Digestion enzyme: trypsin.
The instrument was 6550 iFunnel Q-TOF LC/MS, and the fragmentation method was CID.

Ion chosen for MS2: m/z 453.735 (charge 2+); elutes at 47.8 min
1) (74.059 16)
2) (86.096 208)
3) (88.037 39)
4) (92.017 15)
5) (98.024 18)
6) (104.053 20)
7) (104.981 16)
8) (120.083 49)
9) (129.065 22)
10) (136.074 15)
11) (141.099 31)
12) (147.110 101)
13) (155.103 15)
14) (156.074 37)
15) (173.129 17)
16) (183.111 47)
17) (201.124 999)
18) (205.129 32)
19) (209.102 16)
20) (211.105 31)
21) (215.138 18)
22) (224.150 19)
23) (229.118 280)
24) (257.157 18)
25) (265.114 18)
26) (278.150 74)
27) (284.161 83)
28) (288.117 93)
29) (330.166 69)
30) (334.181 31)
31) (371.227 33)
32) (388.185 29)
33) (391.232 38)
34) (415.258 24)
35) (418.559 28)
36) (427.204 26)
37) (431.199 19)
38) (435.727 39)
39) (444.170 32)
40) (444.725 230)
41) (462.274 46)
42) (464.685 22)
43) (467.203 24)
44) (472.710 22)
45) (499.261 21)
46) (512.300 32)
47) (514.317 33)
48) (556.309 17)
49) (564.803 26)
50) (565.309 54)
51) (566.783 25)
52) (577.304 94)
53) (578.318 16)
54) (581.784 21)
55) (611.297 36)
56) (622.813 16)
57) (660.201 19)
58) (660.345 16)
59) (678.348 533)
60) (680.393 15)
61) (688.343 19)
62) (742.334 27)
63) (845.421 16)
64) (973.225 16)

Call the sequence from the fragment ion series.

Since the precursor at m/z 453.735 has charge 2+, its neutral mass is 905.455 Da.

y series, read from the C-terminus, beginning at water plus a proton (19.018):
y1 147.110: +128.092 = K
y2 278.150: +131.040 = M
y3 391.232: +113.082 = L/I
y4 462.274: +71.042 = A
y5 577.304: +115.030 = D
y6 678.348: +101.044 = T
Step from the last y ion to MH+: 228.11 = a gap consistent with D + L/I, or E + V

b ladder as read from the N-terminus, with a proton (1.007) as the base:
b2 229.118: +228.111 = a gap consistent with D + L/I, or E + V, or M + P
b3 330.166: +101.048 = T

The steps fix {228.111}TDALMK, where a mass stands for residues that they leave open. Each L may be isoleucine.

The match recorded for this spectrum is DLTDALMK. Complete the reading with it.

- DL: calculated 228.111, observed 228.111
Its calculated mass is 905.453 Da, and the precursor gives 905.455.

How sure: 99%
Peaks accounted for: 147.11 y1 +K | 278.15 y2 +M | 391.23 y3 +L | 462.27 y4 +A | 577.30 y5 +D | 678.35 y6 +T | 229.12 b2 +DL | 330.17 b3 +T | 660.35 y6-H2O | 211.11 b2-H2O | 611.30 b6-H2O | 742.33 b7-H2O | 201.12 a2 | 444.73 parent-H2O++ | 215.14 int. LT | 288.12 int. TDA | 74.06 imm(T) | 86.10 imm(L/I) | 104.05 imm(M)